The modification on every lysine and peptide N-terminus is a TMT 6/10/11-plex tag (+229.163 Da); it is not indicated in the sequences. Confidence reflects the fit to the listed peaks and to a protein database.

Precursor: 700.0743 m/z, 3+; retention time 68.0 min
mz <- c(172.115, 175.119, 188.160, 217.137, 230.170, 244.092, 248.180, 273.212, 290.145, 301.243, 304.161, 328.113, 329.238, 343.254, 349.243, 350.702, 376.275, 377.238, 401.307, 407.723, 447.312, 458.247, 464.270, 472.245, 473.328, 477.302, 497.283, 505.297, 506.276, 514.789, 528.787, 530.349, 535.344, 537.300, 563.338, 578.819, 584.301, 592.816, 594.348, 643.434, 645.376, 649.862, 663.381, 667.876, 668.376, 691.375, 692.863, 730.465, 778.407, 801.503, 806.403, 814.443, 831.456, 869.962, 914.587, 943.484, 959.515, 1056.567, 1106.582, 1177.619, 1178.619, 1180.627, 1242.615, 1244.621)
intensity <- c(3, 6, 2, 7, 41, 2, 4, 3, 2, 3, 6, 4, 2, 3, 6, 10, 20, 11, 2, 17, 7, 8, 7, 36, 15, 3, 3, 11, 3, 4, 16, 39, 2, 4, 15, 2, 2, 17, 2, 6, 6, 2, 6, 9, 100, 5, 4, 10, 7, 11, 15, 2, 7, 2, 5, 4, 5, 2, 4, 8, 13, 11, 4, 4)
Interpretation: AYVHNELQIASIGPK
Est. probability: 99%
Mods: only the fixed ones
Molecular formula: C90[13C]8H158N22[15N]2O26
Calculated mass: 2097.1988 Da
Mass error: +1.1 ppm
Neutral mass: 2097.201 Da
Residues the ladder does not order: A1-Y2
Annotation:
230.17 tag ion
273.21 a1
350.70 b4++
376.28 y1
407.72 b5++
464.27 b2
472.25 b6++
473.33 y2
528.79 b7++
530.35 y3
535.34 a3
563.34 b3
584.30 b8-NH3++
592.82 b8++
643.43 y4
730.47 y5
801.50 y6
814.44 b5
914.59 y7
943.48 b6
1056.57 b7

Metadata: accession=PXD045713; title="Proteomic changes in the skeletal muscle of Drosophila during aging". In terms of species, the sample is from Drosophila melanogaster. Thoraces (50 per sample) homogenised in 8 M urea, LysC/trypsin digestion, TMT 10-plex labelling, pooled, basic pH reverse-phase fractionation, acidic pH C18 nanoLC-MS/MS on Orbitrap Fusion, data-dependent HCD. For digestion, trypsin was used. The mass spectrometer used was Orbitrap Fusion, with HCD as the fragmentation method.